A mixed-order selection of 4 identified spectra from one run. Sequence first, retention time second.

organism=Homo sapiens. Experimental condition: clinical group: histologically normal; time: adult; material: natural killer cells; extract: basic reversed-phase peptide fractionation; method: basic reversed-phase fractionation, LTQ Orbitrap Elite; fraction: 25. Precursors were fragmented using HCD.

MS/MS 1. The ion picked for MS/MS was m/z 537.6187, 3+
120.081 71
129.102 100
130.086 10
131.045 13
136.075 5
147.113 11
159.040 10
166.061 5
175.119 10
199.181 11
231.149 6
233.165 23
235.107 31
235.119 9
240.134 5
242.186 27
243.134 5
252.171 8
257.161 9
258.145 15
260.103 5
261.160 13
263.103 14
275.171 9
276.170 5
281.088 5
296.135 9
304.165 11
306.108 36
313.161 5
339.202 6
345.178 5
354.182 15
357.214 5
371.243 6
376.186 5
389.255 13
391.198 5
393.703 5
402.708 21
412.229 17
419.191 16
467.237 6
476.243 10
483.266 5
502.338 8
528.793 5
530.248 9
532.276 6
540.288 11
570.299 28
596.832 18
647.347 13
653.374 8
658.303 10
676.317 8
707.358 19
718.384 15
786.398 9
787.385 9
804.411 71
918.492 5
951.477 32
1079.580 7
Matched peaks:
- y_1-H2O, 129.10
- Imm-F, 120.08
- y_7, 804.41
- b_2, 306.11
- y_8, 951.48
- y_5, 570.30
- internal LK, 242.19
- internal FI-CO, 233.17
- y_7 2+, 402.71
- y_6, 707.36
- y_10 2+, 596.83
- y_3, 412.23
- b_3, 419.19
- y_2-NH3, 258.15
- y_6 2+, 354.18
- internal LKF, 389.26
- a_1, 131.05
- internal FI, 261.16
- y_1, 147.11
- y_9 2+, 540.29
- y_8 2+, 476.24
- b_1, 159.04
- y_1-NH3, 130.09
- internal PHSAHQ, 658.30
- y_2, 275.17
- y_7-NH3, 787.39
- internal PHSAH, 530.25
- y_7-H2O, 786.40
- internal HSA, 296.14
- y_2-H2O, 257.16
- internal PH, 235.12
- internal FILK, 502.34
- y_11 2+, 653.37
- y_9, 1079.58
- b_4, 532.28
- y_8-H2O 2+, 467.24
- internal KF, 276.17
- y_6-H2O 2+, 345.18
- y_4, 483.27
- a_3, 391.20
- y_7-H2O 2+, 393.70
Candidate: [Carbamyl]-DFILKFPHSAHQK
ID confidence: 99%
Eluted at 36.3 min

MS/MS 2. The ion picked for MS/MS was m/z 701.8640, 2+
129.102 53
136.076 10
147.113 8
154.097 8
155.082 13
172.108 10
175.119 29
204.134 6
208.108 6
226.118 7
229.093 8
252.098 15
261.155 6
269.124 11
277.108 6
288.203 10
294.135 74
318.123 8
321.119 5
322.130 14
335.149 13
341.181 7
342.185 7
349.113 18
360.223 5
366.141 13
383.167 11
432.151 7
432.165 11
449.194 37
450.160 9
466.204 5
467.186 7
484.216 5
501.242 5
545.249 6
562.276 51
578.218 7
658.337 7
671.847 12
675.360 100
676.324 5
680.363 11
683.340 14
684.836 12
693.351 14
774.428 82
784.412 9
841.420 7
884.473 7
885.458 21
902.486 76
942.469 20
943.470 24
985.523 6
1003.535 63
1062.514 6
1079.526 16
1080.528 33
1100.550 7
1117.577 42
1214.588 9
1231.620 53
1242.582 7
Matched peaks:
- y_5, 675.36
- y_6, 774.43
- y_7, 902.49
- y_8, 1003.54
- y_10, 1231.62
- y_4, 562.28
- y_9, 1117.58
- y_3, 449.19
- y_1, 175.12
- y_7-NH3, 885.46
- prec-NH3 2+, 693.35
- y_2, 335.15
- b_3-NH3, 383.17
- b_2-NH3, 269.12
- y_3-NH3, 432.17
- b_1, 172.11
- y_10-NH3, 1214.59
- y_2-NH3, 318.12
- internal NN, 229.09
- y_9-NH3, 1100.55
- y_5-NH3, 658.34
- y_4-NH3, 545.25
- y_8-H2O, 985.52
- b_4-NH3, 484.22
- b_4, 501.24
Candidate: [Carbamyl]-KNNTQVLINC[Carbamidomethyl]R
ID confidence: 99%
Eluted at 23.6 min

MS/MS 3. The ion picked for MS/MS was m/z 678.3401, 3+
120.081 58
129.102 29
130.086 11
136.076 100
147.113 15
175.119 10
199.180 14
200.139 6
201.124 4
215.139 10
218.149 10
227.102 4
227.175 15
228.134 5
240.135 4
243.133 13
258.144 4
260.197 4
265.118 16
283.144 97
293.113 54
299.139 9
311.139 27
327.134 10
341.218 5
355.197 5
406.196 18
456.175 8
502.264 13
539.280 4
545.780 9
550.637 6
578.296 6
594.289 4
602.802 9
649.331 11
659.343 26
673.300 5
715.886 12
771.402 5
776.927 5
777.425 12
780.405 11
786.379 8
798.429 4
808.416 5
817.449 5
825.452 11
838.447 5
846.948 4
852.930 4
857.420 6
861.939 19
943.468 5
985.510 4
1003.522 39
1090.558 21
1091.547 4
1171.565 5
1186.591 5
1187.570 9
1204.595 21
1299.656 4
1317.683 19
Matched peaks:
- Imm-Y, 136.08
- a_2, 283.14
- Imm-F, 120.08
- internal YE, 293.11
- y_9, 1003.52
- y_1-H2O, 129.10
- b_2, 311.14
- y_12 2+, 659.34
- y_10, 1090.56
- y_11, 1204.60
- y_12, 1317.68
- y_15 2+, 861.94
- internal YEI, 406.20
- internal YE-CO, 265.12
- internal IL, 227.18
- y_1, 147.11
- internal IL-CO, 199.18
- y_9 2+, 502.26
- internal EI, 243.13
- y_7, 777.43
- y_13 2+, 715.89
- y_14 2+, 780.41
- y_6, 649.33
- y_1-NH3, 130.09
- internal YY, 327.13
- y_2, 218.15
- internal EI-CO, 215.14
- internal YY-CO, 299.14
- y_10 2+, 545.78
- y_11-NH3, 1187.57
- y_11 2+, 602.80
- internal YYE, 456.18
- y_5, 578.30
- y_2-H2O, 200.14
- internal PEKAC[Carbamidomethyl]S, 673.30
- internal ILN, 341.22
- y_11-H2O, 1186.59
- internal LN, 228.13
- internal PEK, 355.20
- y_14-H2O 2+, 771.40
- y_11-NH3 2+, 594.29
- internal EK-H2O, 240.14
- y_2-NH3, 201.12
- internal PE, 227.10
- y_15-H2O 2+, 852.93
- y_9-H2O, 985.51
- internal EK, 258.14
Candidate: FYYEILNSPEKAC[Carbamidomethyl]SLAK
ID confidence: 99%
Eluted at 47.7 min

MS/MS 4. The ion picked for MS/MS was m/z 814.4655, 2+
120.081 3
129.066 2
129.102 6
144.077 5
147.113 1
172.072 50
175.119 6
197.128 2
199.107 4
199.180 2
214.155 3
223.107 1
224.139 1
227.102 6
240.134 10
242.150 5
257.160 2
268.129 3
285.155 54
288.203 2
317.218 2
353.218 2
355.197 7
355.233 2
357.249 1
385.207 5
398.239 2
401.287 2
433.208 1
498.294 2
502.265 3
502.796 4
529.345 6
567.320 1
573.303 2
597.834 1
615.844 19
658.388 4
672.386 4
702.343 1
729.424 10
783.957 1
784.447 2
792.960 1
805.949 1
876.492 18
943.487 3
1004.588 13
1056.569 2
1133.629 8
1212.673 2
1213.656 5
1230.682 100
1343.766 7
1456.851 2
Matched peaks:
- y_10, 1230.68
- b_2, 285.16
- b_1, 172.07
- y_10 2+, 615.84
- y_7, 876.49
- y_8, 1004.59
- y_6, 729.42
- y_9, 1133.63
- y_11, 1343.77
- internal PEK, 355.20
- y_1, 175.12
- internal PE, 227.10
- y_4, 529.35
- internal QL, 242.15
- a_1, 144.08
- y_10-NH3, 1213.66
- y_8 2+, 502.80
- y_11 2+, 672.39
- internal PE-CO, 199.11
- y_5, 658.39
- internal QL-CO, 214.16
- b_2-NH3, 268.13
- internal PEKF, 502.27
- Imm-F, 120.08
- b_3, 398.24
- y_12, 1456.85
- internal QLI, 355.23
- y_2, 288.20
- a_2, 257.16
- internal PEKFA, 573.30
- y_3, 401.29
- y_10-H2O, 1212.67
- prec-NH3 2+, 805.95
- internal PEKFAE, 702.34
- y_9 2+, 567.32
Candidate: [Carbamyl]-QLLPEKFAEQLIR
ID confidence: 99%
Eluted at 75.3 min